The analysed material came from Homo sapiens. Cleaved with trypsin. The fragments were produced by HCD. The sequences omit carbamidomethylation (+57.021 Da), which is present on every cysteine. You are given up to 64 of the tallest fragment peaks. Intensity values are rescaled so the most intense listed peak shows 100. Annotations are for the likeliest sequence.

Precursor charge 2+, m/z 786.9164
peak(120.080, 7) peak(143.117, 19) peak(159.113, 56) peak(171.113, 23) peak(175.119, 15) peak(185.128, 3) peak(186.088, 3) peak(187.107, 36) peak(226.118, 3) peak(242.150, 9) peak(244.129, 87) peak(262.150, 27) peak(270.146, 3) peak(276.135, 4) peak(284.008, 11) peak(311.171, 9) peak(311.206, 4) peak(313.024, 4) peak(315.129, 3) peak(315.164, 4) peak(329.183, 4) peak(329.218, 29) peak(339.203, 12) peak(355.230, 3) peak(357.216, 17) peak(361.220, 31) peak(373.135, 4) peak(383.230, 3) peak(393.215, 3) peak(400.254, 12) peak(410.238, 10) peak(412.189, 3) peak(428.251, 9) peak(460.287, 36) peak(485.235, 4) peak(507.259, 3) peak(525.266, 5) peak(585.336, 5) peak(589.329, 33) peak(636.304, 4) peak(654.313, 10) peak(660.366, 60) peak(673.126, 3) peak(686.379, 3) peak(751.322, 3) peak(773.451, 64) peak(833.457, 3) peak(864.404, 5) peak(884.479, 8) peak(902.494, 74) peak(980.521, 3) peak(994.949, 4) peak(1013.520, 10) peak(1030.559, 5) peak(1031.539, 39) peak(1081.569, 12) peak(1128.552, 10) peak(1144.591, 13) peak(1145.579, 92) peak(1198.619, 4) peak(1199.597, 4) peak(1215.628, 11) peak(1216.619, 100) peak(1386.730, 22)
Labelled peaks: 175.119: y(1); 262.150: y(2); 361.220: y(3); 460.287: y(4); 589.329: y(5); 660.366: y(6); 773.451: y(7); 902.494: y(8); 1031.539: y(9); 1145.579: y(10); 1216.619: y(11); 1386.730: y(13); 187.107: b(2); 244.129: b(3); 357.216: b(4); 428.251: b(5); 884.479: y(8)-H2O; 1013.520: y(9)-H2O; 1128.552: y(10)-NH3; 1198.619: y(11)-H2O; 1199.597: y(11)-NH3; 226.118: b(3)-H2O; 339.203: b(4)-H2O; 410.238: b(5)-H2O; 525.266: b(6)-NH3; 654.313: b(7)-NH3; 159.113: a(2); 329.218: a(4); 400.254: a(5); 143.117: internal GL-CO; 171.113: internal GL; 185.128: internal LA; 186.088: internal AN; 242.150: internal GLA; 315.129: internal ANQ[+0.9840]; 373.135: internal NQ[+0.9840]E
Suggested sequence: SVGLANQ[+0.9840]ELAEVVSR
Confidence in the match: 0.95
PTMs: deamidation on Q7
Matched intensity: 87%
Backbone bonds with an ion: 13 of 14
Organism: Homo sapiens